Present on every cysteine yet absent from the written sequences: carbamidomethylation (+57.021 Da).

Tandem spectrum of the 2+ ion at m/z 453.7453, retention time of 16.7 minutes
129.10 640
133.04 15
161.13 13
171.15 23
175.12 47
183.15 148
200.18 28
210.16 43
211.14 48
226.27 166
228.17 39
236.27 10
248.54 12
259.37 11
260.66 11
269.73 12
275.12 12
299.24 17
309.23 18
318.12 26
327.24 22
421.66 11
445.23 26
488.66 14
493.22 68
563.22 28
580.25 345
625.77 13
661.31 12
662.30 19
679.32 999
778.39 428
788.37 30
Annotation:
175.12 → y(1) +R
493.22 → y(4) +SAC
580.25 → y(5) +S
679.32 → y(6) +V
778.39 → y(7) +V
228.17 → b(2) +KV
327.24 → b(3) +V
318.12 → y(2)-NH3
563.22 → y(5)-NH3
661.31 → y(6)-H2O
210.16 → b(2)-H2O
211.14 → b(2)-NH3
309.23 → b(3)-H2O
200.18 → a(2)
299.24 → a(3)
445.23 → p-NH3^2
133.04 → imm. C(cam)
Top hit: KVVSSACR
Confidence: 0.99
Close rivals: none
Molecular formula: C36H67N13O12S
Share of listed intensity explained: 66%
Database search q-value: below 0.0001
From protein: Uncharacterized protein (CHLRE_12g535851v5, A0A2K3D552)
Location: 184-191
Taxon: Chlamydomonas reinhardtii
Precursor neutral mass: 905.476 Da

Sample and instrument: Species in the dataset: Synechocystis sp. PCC 6803 and Chlamydomonas reinhardtii. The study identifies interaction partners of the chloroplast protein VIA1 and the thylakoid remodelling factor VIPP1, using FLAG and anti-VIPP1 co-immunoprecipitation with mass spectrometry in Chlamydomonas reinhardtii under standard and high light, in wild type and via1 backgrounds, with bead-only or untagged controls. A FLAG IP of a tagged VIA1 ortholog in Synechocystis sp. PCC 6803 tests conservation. Sample conditions: extract: co-immunoprecipitation eluate, in-gel trypsin digest. The protease used was trypsin. Frag. method: HCD.